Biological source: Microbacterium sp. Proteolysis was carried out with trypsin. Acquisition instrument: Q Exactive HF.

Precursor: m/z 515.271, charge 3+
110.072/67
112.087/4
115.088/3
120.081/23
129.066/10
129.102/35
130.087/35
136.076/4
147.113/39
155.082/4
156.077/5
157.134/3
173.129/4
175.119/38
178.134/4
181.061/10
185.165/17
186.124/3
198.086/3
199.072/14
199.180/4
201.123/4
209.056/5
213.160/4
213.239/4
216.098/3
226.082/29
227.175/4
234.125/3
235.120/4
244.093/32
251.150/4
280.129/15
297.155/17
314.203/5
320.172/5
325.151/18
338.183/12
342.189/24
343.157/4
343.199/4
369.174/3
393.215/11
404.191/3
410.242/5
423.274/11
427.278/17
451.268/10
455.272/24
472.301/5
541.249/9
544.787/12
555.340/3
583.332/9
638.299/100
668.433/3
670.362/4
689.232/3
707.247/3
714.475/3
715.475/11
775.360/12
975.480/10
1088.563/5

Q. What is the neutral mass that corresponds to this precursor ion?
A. 1542.791 Da, where the mass equals 3 times (m/z − 1.00728).

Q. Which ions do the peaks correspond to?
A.
ion	m/z
y1	175.119
y3	404.191
y4	541.249
y5	638.299
y6	775.360
y8	975.480
y9	1088.563
y9^2	544.787
b2	244.093
b3	343.157
b2-H2O	226.082
b3-H2O	325.151
a2	216.098
internal LS-CO	173.129
internal VI-CO	185.165
internal IL-CO	199.180
internal LS	201.123
internal VI	213.160
internal IL	227.175
internal HP	235.120
internal LH	251.150
internal SLH-H2O	320.172
internal SLH	338.183
internal LSLH	451.268
imm. H	110.072
imm. R-NH3	112.087

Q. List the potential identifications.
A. ENVILSLHPHNDR, 99%